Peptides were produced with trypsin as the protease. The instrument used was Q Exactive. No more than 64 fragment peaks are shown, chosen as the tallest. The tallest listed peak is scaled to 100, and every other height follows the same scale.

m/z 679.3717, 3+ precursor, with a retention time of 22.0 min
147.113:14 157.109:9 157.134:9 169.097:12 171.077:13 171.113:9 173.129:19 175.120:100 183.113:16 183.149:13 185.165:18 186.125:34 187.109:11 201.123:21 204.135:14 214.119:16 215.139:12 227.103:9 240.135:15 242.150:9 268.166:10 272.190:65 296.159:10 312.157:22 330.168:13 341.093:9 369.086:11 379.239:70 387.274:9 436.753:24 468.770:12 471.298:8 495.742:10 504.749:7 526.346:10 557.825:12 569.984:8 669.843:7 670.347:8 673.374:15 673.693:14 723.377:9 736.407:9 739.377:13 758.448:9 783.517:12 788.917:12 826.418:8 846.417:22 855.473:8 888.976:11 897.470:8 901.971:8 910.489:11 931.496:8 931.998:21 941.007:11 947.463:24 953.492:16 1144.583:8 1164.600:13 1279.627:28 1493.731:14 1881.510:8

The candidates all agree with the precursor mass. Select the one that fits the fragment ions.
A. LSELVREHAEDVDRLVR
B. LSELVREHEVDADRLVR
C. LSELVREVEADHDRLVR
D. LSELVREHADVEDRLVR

A fits best. b and y ions with a match: 12 for A, 8 for B, 9 for C and 8 for D.

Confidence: near certain
Interpreted peaks:
y1+: 175.120
y3+: 387.274
y4++: 272.190
y6++: 379.239
y7++: 436.753
y11++: 669.843
b2+: 201.123
b3+: 330.168
b10+: 1164.600
b11+: 1279.627
b13+: 1493.731
b16++: 931.496
y1-H2O+: 157.109
y4-NH3+: 526.346
y7-NH3+: 855.473
y12-NH3++: 739.377
y13-NH3++: 788.917
y16-NH3++: 953.492
b2-H2O+: 183.113
b3-H2O+: 312.157
a2+: 173.129
precursor-H2O+++: 673.374
precursor-NH3+++: 673.693
y11++ 13C: 670.347